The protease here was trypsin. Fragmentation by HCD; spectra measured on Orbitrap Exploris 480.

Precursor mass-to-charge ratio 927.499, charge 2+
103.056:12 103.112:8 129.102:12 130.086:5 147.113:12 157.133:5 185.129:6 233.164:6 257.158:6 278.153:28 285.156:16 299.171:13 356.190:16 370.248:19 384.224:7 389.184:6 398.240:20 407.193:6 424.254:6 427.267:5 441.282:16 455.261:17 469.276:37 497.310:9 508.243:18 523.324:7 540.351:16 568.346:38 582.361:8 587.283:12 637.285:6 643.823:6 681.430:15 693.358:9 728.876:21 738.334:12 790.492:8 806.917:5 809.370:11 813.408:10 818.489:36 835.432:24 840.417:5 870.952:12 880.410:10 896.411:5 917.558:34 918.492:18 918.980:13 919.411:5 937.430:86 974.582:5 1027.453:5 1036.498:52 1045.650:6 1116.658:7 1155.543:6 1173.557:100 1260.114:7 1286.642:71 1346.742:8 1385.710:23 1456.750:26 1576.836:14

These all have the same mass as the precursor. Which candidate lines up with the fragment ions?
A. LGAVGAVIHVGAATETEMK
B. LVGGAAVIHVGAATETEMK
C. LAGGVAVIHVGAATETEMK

Pick C, LAGGVAVIHVGAATETEMK. b and y ions that find a matching peak: 30 for A, 29 for B and 33 for C.

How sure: 99%
Matched peaks: y(11) = 1173.557 | y(9) = 937.430 | y(12) = 1286.642 | y(10) = 1036.498 | b(7) = 568.346 | b(6) = 469.276 | b(9) = 818.489 | b(10) = 917.558 | y(2) = 278.153 | y(14) = 1456.750 | y(17)++ = 835.432 | y(13) = 1385.710 | y(14)++ = 728.876 | b(5) = 398.240 | precursor-H2O++ = 918.492 | y(4) = 508.243 | a(6) = 441.282 | internal-AGGV = 285.156 | a(7) = 540.351 | b(8) = 681.430 | b(17) = 1576.836 | b(4) = 299.171 | precursor-NH3++ = 918.980 | y(1)-H2O = 129.102 | y(11)++ = 587.283 | y(1) = 147.113 | y(18)++ = 870.952 | y(6) = 738.334 | y(7) = 809.370 | y(8) = 880.410 | y(13)++ = 693.358 | a(9) = 790.492 | b(15) = 1346.742 | b(13) = 1116.658 | y(5) = 637.285 | y(11)-H2O = 1155.543 | y(3) = 407.193 | b(2) = 185.129 | y(12)++ = 643.823 | y(3)-H2O = 389.184 | y(16)++ = 806.917 | y(1)-NH3 = 130.086 | a(2) = 157.133 | b(11) = 974.582 | y(9)-H2O = 919.411